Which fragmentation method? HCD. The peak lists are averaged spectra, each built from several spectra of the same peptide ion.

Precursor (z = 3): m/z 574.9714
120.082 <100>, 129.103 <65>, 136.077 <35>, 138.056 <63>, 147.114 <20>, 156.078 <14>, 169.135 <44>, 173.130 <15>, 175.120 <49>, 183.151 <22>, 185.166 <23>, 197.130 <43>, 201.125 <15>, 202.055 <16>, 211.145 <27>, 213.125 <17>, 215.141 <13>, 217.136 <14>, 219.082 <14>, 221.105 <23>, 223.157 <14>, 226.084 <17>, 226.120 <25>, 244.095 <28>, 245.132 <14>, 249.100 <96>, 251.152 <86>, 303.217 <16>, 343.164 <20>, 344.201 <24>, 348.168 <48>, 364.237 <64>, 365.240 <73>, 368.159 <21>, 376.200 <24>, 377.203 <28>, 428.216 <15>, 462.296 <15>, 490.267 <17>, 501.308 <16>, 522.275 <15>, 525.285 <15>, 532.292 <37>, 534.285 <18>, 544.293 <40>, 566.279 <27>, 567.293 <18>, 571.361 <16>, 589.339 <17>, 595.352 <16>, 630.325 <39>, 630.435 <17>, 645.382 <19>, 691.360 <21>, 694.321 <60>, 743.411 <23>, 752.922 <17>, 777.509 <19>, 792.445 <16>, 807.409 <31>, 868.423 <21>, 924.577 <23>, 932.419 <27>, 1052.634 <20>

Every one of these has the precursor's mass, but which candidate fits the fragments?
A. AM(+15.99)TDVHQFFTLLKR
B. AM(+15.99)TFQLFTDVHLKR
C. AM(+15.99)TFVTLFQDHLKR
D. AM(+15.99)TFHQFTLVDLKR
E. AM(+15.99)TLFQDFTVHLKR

Option A, AM(+15.99)TDVHQFFTLLKR. Matched b and y ions per candidate: 9 for A, 4 for B, 5 for C, 4 for D and 4 for E.

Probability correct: 99%
What each peak is: 120.082 (imm F) | 175.120 (y1+) | 219.082 (b2+) | 303.217 (y2+) | 595.352 (y9++) | 630.435 (y5+) | 752.922 (y12++) | 777.509 (y6+) | 924.577 (y7+) | 1052.634 (y8+)